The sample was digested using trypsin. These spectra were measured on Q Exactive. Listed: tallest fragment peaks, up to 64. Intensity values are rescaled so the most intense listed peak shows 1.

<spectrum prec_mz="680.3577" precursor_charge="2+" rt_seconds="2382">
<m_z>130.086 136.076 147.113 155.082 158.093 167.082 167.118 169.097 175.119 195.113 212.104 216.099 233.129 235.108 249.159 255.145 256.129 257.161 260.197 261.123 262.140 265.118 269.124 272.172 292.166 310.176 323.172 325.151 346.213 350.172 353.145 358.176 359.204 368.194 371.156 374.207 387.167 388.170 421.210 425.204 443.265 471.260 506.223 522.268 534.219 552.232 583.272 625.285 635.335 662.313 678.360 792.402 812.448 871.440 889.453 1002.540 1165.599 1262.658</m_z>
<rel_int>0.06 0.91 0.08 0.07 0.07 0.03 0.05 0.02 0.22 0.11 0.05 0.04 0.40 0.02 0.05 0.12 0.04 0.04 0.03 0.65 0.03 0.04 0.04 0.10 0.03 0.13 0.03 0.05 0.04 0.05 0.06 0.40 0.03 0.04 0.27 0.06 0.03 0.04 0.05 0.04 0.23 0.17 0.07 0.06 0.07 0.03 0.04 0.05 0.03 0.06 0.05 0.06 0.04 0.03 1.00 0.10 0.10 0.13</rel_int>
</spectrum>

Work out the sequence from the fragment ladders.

The precursor ion at m/z 680.3577 carries charge 2+, so its neutral mass is 1358.701 Da.

The y series goes from the C-terminus, and its starting value is water plus a proton (19.018):
y1 175.119: +156.101 = R
y2 272.172: +97.053 = P
y3 359.204: +87.032 = S
y4 522.268: +163.064 = Y
y? 678.360: +156.092 = maybe R, or G + V; order not shown
y? 792.402: +114.042 = N
y? 889.453: +97.051 = P
y? 1002.540: +113.087 = L/I
y? 1165.599: +163.059 = Y
y? 1262.658: +97.059 = P
Gap between the last y ion and the whole peptide (MH+): 97.05 = P

Take a proton (1.007) as the start and read the b series from the N-terminus:
b2 195.113: +194.106 = perhaps P + P
b3 358.176: +163.063 = Y
b4 471.260: +113.084 = L/I

Putting the steps together: PPYLPN(156.092 Da)YSPR. This is not a full sequence. Mass does not tell L from I, so L stands for either.

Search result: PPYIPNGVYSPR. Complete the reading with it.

GV weighs 156.090, for the gap of 156.092.
Peptide mass: 1358.698 Da (calculated).

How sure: secure
Interpreted peaks: 889.453 is y8, 136.076 is imm. Y, 261.123 is PY internal, 233.129 is PY-28 internal, 358.176 is b3, 443.265 is a4, 175.119 is y1, 471.260 is b4, 1262.658 is y11, 255.145 is y2-17, 195.113 is b2, 1002.540 is y9, 272.172 is y2, 1165.599 is y10, 158.093 is y1-17, 522.268 is y4, 374.207 is PYI internal, 792.402 is y7, 167.118 is a2, 212.104 is PN internal, 350.172 is VYS internal, 678.360 is y6, 368.194 is PNGV internal, 269.124 is PNG internal, 871.440 is y8-18, 359.204 is y3